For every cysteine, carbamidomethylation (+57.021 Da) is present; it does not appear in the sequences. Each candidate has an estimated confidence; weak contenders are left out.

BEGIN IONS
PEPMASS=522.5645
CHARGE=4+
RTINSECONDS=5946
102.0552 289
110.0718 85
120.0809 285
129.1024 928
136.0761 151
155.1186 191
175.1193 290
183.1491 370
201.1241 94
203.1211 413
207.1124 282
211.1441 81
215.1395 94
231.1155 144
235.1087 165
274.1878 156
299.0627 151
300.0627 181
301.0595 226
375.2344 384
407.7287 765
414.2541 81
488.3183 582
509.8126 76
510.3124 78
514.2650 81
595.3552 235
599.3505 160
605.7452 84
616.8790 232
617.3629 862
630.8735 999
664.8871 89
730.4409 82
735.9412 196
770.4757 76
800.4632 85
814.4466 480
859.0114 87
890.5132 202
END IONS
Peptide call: LEKPLQVRPQAPLELTVR
Match probability: 99%
Close rivals: none
Modifications: none
Precursor error: +1.3 ppm
Intensity explained: 49%
Order not shown by the fragments: L1-K3, P4-Q10
Fragment matches:
mz,ion
175.1193,y1
274.1878,y2
375.2344,y3
488.3183,y4
617.3629,y5
730.4409,y6
414.2541,y7 2+
859.0114,y15 2+
595.3552,b10 2+
630.8735,b11 2+
735.9412,b13 2+
800.4632,b14 2+
599.3505,y5-H2O
215.1395,a2
183.1491,int PL-CO
201.1241,int TV
211.1441,int PL
102.0552,E immonium

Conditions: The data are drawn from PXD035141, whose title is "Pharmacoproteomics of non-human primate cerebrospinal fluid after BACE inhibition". The sample under study is from Macaca mulatta. Experimental condition: material: cerebrospinal fluid. Protein cleavage by trypsin. Data were collected with HCD fragmentation on Q Exactive.